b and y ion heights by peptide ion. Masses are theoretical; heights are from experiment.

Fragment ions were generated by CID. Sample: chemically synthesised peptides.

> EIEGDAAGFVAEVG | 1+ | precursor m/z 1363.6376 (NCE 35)
615.26	10	b6
686.30	30	b7
743.32	20	b8
749.38	10	y8
890.39	140	b9
989.46	250	b10
992.47	20	y11
1060.49	160	b11
1121.51	30	y12
1189.54	390	b12
1288.61	999	b13

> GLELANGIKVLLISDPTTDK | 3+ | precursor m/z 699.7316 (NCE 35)
262.14	10	y2
300.16	20	b3
363.19	40	y3
413.24	40	b4
438.72	140	y8^2+
448.76	40	b9^2+
464.24	10	y4
484.28	80	b5
495.26	100	y9^2+
498.30	80	b10^2+
551.80	20	y10^2+
554.84	230	b11^2+
561.29	380	y5
598.32	150	b6
601.34	30	y11^2+
611.38	999	b12^2+
655.34	210	b7
665.38	40	y12^2+
667.92	969	b13^2+
676.31	789	y6
711.44	200	b14^2+
721.93	20	y13^2+
750.44	60	y14^2+
763.35	969	y7
768.43	160	b8
807.46	110	y15^2+
817.48	20	b16^2+
842.98	80	y16^2+
868.00	30	b17^2+
876.43	629	y8
896.52	40	b9
899.52	60	y17^2+
918.53	30	b18^2+
964.04	70	y18^2+
976.04	60	b19^2+
989.51	370	y9
995.59	110	b10
1102.60	40	y10
1108.67	150	b11
1221.76	130	b12

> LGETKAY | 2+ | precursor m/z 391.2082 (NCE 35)
171.11	480	b2
182.08	190	y1
253.12	60	y2
300.16	190	b3
300.67	40	b6^2+
306.16	90	y5^2+
334.67	30	y6^2+
381.21	390	y3
401.20	40	b4
482.26	460	y4
529.30	90	b5
600.34	270	b6
611.30	929	y5
668.33	999	y6

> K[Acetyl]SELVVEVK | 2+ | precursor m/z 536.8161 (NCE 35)
246.18	330	y2
258.14	400	b2
300.17	30	b5^2+
375.22	559	y3
387.19	310	b3
414.23	20	b7^2+
451.76	60	y8^2+
463.76	10	b8^2+
474.29	809	y4
500.27	280	b4
573.36	519	y5
599.34	320	b5
686.44	470	y6
698.41	260	b6
815.49	999	y7
827.45	350	b7
902.52	350	y8
926.52	190	b8

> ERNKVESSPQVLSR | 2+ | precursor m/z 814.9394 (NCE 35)
286.15	40	b2
375.24	20	y3
400.19	40	b3
474.30	20	y4
528.29	30	b4
578.29	10	b10^2+
602.36	10	y5
615.35	20	y11^2+
627.36	50	b5
672.37	30	y12^2+
684.37	20	b12^2+
699.41	120	y6
727.88	20	b13^2+
750.42	999	y13^2+
756.40	190	b6
786.45	100	y7
843.43	20	b7
873.48	310	y8
930.46	30	b8
1002.52	180	y9
1101.59	110	y10
1155.58	20	b10
1229.68	80	y11
1254.64	30	b11
1343.73	140	y12
1367.73	20	b12
1454.76	30	b13

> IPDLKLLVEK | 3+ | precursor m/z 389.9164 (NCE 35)
147.11	10	y1
211.14	20	b2
301.20	20	y5^2+
326.17	140	b3
340.72	10	b6^2+
375.22	30	y3
421.79	350	y7^2+
479.30	130	y8^2+
488.31	20	y4
527.83	999	y9^2+
567.35	20	b5
601.39	20	y5